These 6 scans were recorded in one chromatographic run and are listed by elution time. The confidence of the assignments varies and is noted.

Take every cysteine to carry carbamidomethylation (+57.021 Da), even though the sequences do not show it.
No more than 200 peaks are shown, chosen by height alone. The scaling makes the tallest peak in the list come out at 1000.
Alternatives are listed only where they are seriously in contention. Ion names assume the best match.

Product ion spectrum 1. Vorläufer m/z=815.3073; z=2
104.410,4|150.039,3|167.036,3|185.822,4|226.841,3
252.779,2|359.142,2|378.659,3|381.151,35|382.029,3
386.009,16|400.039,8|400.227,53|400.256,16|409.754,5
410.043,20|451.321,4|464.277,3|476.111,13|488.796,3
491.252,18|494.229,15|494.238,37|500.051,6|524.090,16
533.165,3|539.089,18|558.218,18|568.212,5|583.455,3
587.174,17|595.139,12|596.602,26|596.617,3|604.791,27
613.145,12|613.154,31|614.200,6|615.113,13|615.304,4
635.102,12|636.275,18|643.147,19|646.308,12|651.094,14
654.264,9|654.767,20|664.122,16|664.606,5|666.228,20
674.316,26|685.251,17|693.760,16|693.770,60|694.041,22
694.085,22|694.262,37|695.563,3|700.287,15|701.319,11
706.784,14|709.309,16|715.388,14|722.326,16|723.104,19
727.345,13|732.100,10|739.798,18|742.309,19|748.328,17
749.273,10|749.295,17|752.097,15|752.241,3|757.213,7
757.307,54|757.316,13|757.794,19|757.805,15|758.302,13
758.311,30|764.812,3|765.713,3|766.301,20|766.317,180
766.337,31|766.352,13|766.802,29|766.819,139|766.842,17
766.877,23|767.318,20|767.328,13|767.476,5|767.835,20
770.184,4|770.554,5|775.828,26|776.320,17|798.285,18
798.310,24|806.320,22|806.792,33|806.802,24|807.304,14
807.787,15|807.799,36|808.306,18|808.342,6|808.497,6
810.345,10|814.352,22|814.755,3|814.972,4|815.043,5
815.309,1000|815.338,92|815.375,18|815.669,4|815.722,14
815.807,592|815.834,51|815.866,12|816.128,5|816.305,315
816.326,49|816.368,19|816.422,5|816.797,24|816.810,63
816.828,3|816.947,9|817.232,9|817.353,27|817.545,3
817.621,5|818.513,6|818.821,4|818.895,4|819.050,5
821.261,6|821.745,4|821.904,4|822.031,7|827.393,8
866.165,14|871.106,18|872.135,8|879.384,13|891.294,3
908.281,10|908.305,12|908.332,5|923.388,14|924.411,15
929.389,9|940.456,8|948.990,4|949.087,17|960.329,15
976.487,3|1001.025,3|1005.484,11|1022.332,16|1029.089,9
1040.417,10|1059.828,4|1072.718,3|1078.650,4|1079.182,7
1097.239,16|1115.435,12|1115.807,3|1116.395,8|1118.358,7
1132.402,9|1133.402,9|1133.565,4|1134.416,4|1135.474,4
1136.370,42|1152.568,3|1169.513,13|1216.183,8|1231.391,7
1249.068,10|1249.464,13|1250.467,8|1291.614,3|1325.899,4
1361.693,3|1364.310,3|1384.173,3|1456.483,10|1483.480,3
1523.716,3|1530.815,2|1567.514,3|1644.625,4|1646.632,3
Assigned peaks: 381.151 -> b3 | 400.227 -> y3 | 494.238 -> b4 | 654.264 -> y5 | 685.251 -> y11-17^2+ | 693.760 -> y11^2+ | 722.326 -> b6 | 749.273 -> y12-17^2+ | 757.794 -> y12^2+ | 758.302 -> y12^2+ isotope | 766.317 -> p-98^2+ | 806.792 -> p-17^2+ | 815.309 -> p^2+ | 821.261 -> y6 | 908.281 -> y7 | 1022.332 -> y8 | 1118.358 -> y9-18 | 1132.402 -> b10-98 | 1133.402 -> b10-98 isotope | 1136.370 -> y9 | 1249.464 -> y10 | 1250.467 -> y10 isotope
Candidate: DQHLNNSS[Phospho]SS[Phospho]PQR, probability 45%; DQHLNNS[Phospho]SSS[Phospho]PQR, probability 25%; DQHLNNSSS[Phospho]S[Phospho]PQR, probability 15%; DQHLNNSS[Phospho]S[Phospho]SPQR, probability 5%
Same sequence; the site is what is uncertain.
Organism: Homo sapiens

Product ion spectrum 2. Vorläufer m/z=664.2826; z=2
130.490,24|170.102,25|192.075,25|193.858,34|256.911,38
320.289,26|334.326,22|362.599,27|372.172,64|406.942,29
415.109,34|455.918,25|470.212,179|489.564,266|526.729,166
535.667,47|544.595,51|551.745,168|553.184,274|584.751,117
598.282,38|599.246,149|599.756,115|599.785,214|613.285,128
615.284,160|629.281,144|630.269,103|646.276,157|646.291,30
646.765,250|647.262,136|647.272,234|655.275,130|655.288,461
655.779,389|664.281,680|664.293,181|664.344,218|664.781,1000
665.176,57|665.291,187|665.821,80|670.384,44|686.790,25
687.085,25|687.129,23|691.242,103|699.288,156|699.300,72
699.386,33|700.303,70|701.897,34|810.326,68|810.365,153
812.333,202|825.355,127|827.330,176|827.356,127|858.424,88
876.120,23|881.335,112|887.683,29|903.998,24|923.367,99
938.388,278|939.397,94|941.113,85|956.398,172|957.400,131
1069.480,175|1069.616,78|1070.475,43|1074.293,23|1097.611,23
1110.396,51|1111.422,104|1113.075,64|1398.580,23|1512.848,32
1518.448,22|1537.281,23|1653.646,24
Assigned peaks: 372.172 -> b3 | 526.729 -> y8-17^2+ | 553.184 -> internal-TY[Phospho]HA | 599.756 -> y9^2+ | 615.284 -> p-98^2+ | 629.281 -> b5 | 655.275 -> p-18^2+ | 655.779 -> p-17^2+ | 664.281 -> p^2+ | 664.781 -> p^2+ isotope | 699.288 -> y5 | 810.326 -> y6-17 | 827.356 -> y6 | 938.388 -> y7-18 | 939.397 -> y7-18 isotope | 956.398 -> y7 | 957.400 -> y7 isotope | 1069.480 -> y8 | 1070.475 -> y8 isotope | 1110.396 -> b8
Candidate: EELEQTY[Phospho]HAK, probability 99%
Theoretical neutral mass: 1326.5493 Da
Organism: Homo sapiens
Residues whose order the peaks leave open: T6-H8, A9-K10

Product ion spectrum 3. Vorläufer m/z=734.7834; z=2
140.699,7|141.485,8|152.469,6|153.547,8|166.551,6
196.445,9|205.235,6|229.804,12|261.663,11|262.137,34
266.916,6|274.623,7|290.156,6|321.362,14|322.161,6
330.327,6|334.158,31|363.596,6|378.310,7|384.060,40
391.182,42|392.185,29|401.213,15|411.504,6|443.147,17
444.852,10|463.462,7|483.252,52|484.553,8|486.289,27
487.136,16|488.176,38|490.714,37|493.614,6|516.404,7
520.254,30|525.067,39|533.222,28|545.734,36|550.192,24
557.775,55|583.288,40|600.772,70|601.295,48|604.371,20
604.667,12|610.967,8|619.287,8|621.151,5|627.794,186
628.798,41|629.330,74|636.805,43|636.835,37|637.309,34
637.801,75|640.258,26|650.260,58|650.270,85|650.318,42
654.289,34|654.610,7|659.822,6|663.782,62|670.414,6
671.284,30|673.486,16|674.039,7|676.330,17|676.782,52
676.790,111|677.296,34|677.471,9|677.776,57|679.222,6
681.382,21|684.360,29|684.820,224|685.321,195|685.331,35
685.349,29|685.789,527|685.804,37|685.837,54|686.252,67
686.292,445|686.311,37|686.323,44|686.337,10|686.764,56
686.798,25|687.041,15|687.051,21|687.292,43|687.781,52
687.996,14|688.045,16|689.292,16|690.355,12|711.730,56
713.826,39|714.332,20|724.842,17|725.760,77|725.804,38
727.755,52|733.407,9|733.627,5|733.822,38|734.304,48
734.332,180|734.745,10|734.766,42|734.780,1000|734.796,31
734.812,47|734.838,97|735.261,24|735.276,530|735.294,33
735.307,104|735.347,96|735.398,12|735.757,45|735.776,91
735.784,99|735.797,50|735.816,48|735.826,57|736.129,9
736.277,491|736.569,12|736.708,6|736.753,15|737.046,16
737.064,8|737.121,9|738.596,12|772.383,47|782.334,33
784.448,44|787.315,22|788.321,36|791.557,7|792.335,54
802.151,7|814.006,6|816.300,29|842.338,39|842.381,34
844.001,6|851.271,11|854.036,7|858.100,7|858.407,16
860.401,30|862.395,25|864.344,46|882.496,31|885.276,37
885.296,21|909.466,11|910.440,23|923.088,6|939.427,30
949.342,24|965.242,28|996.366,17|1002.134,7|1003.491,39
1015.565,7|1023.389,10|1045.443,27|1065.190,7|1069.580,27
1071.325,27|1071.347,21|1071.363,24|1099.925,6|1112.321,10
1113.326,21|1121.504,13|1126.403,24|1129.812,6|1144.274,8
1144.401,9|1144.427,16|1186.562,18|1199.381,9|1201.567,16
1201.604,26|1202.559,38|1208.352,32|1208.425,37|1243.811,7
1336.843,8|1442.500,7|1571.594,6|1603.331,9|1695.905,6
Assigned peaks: 262.137 -> y2 | 685.789 -> p-98^2+ | 734.780 -> p^2+
Candidate: TNNVS[Phospho]EHEDTDK, probability 20%; T[Phospho]NNVSEHEDTDK, probability 20%; TNNVSEHEDT[Phospho]DK, probability 15%
Same sequence; the site is what is uncertain.

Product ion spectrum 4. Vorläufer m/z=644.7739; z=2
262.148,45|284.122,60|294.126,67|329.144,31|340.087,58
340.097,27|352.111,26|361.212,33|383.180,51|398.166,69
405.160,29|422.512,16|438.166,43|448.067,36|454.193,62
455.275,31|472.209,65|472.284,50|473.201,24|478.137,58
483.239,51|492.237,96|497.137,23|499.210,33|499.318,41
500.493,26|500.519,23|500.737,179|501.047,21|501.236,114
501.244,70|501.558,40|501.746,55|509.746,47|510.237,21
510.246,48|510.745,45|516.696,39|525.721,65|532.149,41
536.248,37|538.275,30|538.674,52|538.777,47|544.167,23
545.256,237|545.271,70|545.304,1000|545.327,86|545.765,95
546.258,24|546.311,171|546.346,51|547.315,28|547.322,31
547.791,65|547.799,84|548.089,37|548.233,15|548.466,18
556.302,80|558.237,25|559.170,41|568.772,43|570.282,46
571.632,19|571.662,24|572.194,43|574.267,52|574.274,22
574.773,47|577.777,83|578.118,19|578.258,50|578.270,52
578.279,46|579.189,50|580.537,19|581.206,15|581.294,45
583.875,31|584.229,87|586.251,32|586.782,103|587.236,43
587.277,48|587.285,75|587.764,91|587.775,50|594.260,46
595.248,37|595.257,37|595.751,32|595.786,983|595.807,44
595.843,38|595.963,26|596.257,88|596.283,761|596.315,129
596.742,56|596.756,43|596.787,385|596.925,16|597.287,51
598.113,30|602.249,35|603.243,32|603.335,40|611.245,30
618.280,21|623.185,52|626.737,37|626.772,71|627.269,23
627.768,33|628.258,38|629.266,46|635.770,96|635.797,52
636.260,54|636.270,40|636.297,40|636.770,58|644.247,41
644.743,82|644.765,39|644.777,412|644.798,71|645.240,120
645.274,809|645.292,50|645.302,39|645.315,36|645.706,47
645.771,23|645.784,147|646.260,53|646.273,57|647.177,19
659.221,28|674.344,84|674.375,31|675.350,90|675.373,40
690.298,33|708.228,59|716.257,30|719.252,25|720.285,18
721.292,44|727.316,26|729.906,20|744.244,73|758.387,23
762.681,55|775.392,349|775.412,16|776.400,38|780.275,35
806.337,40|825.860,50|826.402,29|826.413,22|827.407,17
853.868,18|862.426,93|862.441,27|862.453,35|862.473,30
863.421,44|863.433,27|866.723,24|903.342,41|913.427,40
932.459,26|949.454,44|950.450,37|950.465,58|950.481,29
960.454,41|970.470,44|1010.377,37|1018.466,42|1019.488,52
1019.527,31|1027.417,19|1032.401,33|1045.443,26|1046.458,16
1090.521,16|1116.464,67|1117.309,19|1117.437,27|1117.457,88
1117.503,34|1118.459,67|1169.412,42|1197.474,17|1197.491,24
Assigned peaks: 262.148 -> y2 | 329.144 -> b4-98 | 340.087 -> b3 | 361.212 -> y3 | 405.160 -> internal-SSTE | 509.746 -> y10-98^2+ | 510.246 -> y10-98^2+ isotope | 510.745 -> y10-98^2+ 2nd isotope | 545.256 -> y11-98^2+ | 545.304 -> y5 | 595.786 -> p-98^2+ | 635.770 -> p-18^2+ | 636.260 -> p-17^2+ | 636.270 -> p-18^2+ isotope | 636.770 -> p-18^2+ 2nd isotope | 644.777 -> p^2+ | 674.344 -> y6 | 744.244 -> b7 | 775.392 -> y7 | 776.400 -> y7 isotope | 862.426 -> y8 | 949.454 -> y9 | 950.450 -> y9 isotope | 1018.466 -> y10-98 | 1116.464 -> y10
Candidate: TAS[Phospho]SSTEPSVSR, probability 95%
Theoretical neutral mass: 1287.5344 Da
Organism: Homo sapiens
Residues whose order the peaks leave open: T1-A2, P8-S9, S11-R12

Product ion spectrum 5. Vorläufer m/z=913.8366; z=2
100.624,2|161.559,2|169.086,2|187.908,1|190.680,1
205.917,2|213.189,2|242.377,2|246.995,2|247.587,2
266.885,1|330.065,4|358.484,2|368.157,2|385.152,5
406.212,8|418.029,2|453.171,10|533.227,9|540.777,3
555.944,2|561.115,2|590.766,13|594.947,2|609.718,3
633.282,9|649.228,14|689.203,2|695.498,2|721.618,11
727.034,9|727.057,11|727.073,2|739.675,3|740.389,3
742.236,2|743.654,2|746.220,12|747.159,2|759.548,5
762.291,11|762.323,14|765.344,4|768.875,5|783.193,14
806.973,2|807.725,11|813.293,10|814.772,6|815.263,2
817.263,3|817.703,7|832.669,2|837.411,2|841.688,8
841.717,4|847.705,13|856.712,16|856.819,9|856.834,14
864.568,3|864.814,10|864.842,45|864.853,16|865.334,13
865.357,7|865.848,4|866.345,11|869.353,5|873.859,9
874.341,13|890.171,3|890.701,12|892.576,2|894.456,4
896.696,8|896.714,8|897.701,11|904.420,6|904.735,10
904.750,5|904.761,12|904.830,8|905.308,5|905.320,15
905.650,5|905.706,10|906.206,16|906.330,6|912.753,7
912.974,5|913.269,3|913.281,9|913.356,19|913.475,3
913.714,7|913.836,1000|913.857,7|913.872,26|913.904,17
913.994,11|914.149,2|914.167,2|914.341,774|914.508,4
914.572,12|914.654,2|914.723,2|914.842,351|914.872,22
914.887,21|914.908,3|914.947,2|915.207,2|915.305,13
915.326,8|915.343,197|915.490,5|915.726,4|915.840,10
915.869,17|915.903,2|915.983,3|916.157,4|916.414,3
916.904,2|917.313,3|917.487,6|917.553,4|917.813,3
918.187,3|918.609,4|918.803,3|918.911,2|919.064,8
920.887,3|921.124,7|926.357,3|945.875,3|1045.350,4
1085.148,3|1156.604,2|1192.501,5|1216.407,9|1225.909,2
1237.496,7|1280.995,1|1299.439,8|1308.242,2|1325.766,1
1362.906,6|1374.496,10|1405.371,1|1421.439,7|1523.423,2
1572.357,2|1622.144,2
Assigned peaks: 406.212 -> y4 | 649.228 -> y5 | 746.220 -> b12-17^2+ | 762.323 -> y6 | 864.842 -> p-98^2+ | 904.830 -> p-18^2+ | 905.320 -> p-17^2+ | 1374.496 -> y11 | 1421.439 -> b11
Candidate: DSYSSSRS[Phospho]DLY[Phospho]SSGR, probability 35%; DSYSS[Phospho]SRSDLY[Phospho]SSGR, probability 10%; DSYSSS[Phospho]RSDLY[Phospho]SSGR, probability 10%; DSY[Phospho]SSSRSDLY[Phospho]SSGR, probability 10%
Same sequence; the site is what is uncertain.

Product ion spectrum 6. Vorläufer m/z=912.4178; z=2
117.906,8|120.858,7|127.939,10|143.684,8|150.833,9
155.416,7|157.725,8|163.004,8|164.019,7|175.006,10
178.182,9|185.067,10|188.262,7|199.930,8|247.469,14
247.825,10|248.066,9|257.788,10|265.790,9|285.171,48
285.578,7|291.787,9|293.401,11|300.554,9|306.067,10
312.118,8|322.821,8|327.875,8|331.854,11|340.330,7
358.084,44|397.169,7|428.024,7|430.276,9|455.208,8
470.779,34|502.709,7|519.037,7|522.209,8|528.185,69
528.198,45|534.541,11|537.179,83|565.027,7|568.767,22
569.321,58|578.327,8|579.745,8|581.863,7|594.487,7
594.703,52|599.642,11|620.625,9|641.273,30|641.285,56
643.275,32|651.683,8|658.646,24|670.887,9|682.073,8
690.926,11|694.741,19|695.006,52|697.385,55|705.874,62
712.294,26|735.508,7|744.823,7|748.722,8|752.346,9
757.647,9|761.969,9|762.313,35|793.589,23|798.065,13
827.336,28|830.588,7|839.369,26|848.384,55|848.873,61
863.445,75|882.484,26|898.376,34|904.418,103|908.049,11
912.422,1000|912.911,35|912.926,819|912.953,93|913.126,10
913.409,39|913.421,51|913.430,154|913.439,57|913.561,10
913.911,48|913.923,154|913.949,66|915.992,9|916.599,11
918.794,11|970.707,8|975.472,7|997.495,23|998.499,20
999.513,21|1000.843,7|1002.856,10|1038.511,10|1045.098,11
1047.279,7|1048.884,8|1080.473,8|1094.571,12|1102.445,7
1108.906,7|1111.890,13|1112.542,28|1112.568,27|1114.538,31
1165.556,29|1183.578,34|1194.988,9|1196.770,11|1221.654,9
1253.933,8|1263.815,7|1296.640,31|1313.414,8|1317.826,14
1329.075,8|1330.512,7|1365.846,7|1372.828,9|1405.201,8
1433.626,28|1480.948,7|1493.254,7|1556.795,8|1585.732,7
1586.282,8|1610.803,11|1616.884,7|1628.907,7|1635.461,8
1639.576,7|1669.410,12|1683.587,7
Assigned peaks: 358.084 -> b2 | 528.185 -> b4 | 641.273 -> b5 | 712.294 -> b6 | 827.336 -> b7 | 839.369 -> b15^2+ | 863.445 -> p-98^2+ | 898.376 -> b8 | 912.422 -> p^2+ | 912.926 -> p^2+ isotope | 997.495 -> y9 | 998.499 -> y9 isotope | 1112.542 -> y10 | 1165.556 -> y11-18 | 1183.578 -> y11 | 1296.640 -> y12
Candidate: NY[Phospho]GILADATEQVGQHK, probability 90%
Theoretical neutral mass: 1822.8251 Da
Organism: Homo sapiens
Residues whose order the peaks leave open: N1-Y2, G3-I4, T9-H15

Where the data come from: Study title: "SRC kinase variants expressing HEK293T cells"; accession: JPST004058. In terms of species, the sample is from Homo sapiens. Recorded for this sample: strain: HEK293T; material: cell lysate; extract: TiO2 phosphopeptide enrichment. Protease used: trypsin.